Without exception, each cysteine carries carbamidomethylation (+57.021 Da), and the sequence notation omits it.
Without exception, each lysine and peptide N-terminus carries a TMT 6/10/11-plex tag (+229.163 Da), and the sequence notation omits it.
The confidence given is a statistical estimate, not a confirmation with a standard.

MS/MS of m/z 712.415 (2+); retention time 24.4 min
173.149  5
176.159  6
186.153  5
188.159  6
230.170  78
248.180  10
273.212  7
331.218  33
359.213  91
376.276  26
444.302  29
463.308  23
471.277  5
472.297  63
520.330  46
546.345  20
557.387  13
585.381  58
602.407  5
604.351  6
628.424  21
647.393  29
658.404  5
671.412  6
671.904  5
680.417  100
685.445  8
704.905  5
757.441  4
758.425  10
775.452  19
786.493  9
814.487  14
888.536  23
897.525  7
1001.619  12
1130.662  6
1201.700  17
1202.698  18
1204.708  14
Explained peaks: 230.17 -> cleaved tag, 331.22 -> a1, 359.21 -> b1, 376.28 -> y1, 444.30 -> a2, 463.31 -> y2, 472.30 -> b2, 546.35 -> y3-CH4SO, 557.39 -> a3, 585.38 -> b3, 647.39 -> y4-CH4SO, 680.42 -> p-CH4SO++, 775.45 -> y5-CH4SO, 786.49 -> a5, 814.49 -> b5, 888.54 -> y6-CH4SO, 897.53 -> b6-CH4SO, 1001.62 -> y7-CH4SO
Peptide candidates:
- EILQTM[Oxidation]SK, firm, 99%
Molecular formula: C56[13C]8H112N12[15N]2O19S
Intensity explained: 75%
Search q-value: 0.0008
Taxon: Rattus norvegicus
Precursor neutral mass: 1422.815 Da
Order not shown by the fragments: Q4-T5

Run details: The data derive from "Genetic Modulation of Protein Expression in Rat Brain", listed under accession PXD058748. The sample was taken from Rattus norvegicus. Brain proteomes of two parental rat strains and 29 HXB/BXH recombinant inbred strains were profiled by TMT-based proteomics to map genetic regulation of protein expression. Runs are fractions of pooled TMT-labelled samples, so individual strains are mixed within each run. Recorded for this sample: material: whole brain. Digestion: trypsin. MS instrument: Orbitrap Fusion | fragmentation: HCD.